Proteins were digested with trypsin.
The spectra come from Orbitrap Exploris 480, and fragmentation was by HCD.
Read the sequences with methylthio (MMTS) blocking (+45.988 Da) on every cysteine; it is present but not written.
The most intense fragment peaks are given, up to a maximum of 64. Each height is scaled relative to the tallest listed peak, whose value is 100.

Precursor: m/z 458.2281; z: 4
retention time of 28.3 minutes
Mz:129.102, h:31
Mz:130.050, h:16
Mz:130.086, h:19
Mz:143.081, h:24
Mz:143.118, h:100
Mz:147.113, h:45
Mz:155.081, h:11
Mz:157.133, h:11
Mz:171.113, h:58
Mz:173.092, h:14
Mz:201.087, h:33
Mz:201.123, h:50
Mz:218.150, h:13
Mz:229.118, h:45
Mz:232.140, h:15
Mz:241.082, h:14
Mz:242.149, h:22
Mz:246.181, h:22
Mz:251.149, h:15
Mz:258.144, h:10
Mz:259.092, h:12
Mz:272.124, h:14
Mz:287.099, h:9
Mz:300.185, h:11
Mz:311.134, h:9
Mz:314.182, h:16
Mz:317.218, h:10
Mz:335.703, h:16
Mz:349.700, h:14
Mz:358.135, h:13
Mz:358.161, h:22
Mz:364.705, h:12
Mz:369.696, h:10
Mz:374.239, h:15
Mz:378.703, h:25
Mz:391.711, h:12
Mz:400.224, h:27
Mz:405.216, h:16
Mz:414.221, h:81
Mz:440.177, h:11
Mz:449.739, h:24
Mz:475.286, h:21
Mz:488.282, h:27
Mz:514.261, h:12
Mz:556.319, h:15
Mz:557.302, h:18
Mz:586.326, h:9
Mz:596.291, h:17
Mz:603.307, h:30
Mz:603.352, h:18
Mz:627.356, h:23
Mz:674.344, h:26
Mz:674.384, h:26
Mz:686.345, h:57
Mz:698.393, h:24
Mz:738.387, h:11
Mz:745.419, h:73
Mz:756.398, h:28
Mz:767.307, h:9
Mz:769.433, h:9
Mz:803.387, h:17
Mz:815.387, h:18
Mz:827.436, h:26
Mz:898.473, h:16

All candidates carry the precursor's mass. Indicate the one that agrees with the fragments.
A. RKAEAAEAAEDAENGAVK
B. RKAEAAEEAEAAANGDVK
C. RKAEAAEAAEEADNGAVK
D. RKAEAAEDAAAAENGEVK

Chosen: C (RKAEAAEAAEEADNGAVK). Matching the b and y ions to the spectrum gives 16 for A, 9 for B, 18 for C and 7 for D.

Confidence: 0.99
Annotated peaks:
147.113 → y(1)
246.181 → y(2)
317.218 → y(3)
374.239 → y(4)
488.282 → y(5)
603.307 → y(6)
674.344 → y(7)
803.387 → y(8)
556.319 → b(5)
627.356 → b(6)
314.182 → b(6)^2
756.398 → b(7)
378.703 → b(7)^2
827.436 → b(8)
414.221 → b(8)^2
898.473 → b(9)
449.739 → b(9)^2
514.261 → b(10)^2
129.102 → y(1)-H2O
130.086 → y(1)-NH3
738.387 → b(7)-H2O
369.696 → b(7)-H2O^2
405.216 → b(8)-H2O^2
272.124 → internal AEA
287.099 → internal DNG
358.135 → internal ADNG
Likely co-fragmented peptide: VEEVPEGR, 2+, precursor 457.73. Ions: b(2) 229.118, y(2) 232.140, b(3) 358.161, y(5) 557.302, y(6) 686.345, y(7) 815.387